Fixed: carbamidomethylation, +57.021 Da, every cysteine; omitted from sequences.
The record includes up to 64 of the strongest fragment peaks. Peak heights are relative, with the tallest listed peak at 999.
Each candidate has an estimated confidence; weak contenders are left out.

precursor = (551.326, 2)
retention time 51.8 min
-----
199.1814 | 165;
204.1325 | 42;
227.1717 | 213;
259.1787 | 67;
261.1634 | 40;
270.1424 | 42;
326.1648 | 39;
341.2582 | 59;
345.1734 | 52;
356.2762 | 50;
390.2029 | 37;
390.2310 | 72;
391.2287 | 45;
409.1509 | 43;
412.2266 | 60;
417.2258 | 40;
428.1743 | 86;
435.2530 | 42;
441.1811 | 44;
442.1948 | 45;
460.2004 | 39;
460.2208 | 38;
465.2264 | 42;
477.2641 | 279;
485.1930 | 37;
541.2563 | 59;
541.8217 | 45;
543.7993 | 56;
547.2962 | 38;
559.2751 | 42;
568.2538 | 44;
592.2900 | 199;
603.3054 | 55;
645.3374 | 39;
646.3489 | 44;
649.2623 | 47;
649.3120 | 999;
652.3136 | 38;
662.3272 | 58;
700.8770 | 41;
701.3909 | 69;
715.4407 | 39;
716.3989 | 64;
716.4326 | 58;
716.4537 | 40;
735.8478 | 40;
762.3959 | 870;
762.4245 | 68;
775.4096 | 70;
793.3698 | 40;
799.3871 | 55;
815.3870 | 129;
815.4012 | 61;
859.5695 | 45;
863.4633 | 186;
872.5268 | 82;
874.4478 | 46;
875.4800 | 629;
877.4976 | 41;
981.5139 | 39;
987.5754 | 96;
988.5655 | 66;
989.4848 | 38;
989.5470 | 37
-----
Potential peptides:
1. LLLIGN[Deamidated]SSVGK | tentative
2. LLIIGN[Deamidated]SSVGK | speculative
3. ILIIGN[Deamidated]SSVGK | speculative
The sequence fits with Ile and with Leu.
Precursor neutral mass: 1100.637 Da
Fragment matches for the leading candidate:
-----
199.1814 | 165 [a2];
204.1325 | 42 [y2];
227.1717 | 213 [b2];
259.1787 | 67 [?];
261.1634 | 40 [?];
270.1424 | 42 [?];
326.1648 | 39 [?];
341.2582 | 59 [?];
345.1734 | 52 [?];
356.2762 | 50 [?];
390.2029 | 37 [?];
390.2310 | 72 [y4];
391.2287 | 45 [?];
409.1509 | 43 [?];
412.2266 | 60 [?];
417.2258 | 40 [?];
428.1743 | 86 [?];
435.2530 | 42 [?];
441.1811 | 44 [?];
442.1948 | 45 [?];
460.2004 | 39 [?];
460.2208 | 38 [?];
465.2264 | 42 [?];
477.2641 | 279 [y5];
485.1930 | 37 [?];
541.2563 | 59 [?];
541.8217 | 45 [?];
543.7993 | 56 [?];
547.2962 | 38 [?];
559.2751 | 42 [?];
568.2538 | 44 [?];
592.2900 | 199 [y6];
603.3054 | 55 [?];
645.3374 | 39 [?];
646.3489 | 44 [?];
649.2623 | 47 [?];
649.3120 | 999 [y7];
652.3136 | 38 [?];
662.3272 | 58 [?];
700.8770 | 41 [?];
701.3909 | 69 [?];
715.4407 | 39 [?];
716.3989 | 64 [?];
716.4326 | 58 [?];
716.4537 | 40 [?];
735.8478 | 40 [?];
762.3959 | 870 [y8];
762.4245 | 68 [?];
775.4096 | 70 [?];
793.3698 | 40 [?];
799.3871 | 55 [?];
815.3870 | 129 [?];
815.4012 | 61 [?];
859.5695 | 45 [?];
863.4633 | 186 [?];
872.5268 | 82 [?];
874.4478 | 46 [?];
875.4800 | 629 [y9];
877.4976 | 41 [?];
981.5139 | 39 [?];
987.5754 | 96 [?];
988.5655 | 66 [y10];
989.4848 | 38 [?];
989.5470 | 37 [?]
-----

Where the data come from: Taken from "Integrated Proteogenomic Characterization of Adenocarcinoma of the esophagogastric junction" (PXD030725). Biological source: Homo sapiens. Sample conditions: material: esophagogastric junction tissue. The digest was prepared with trypsin. Data were collected on autoflex.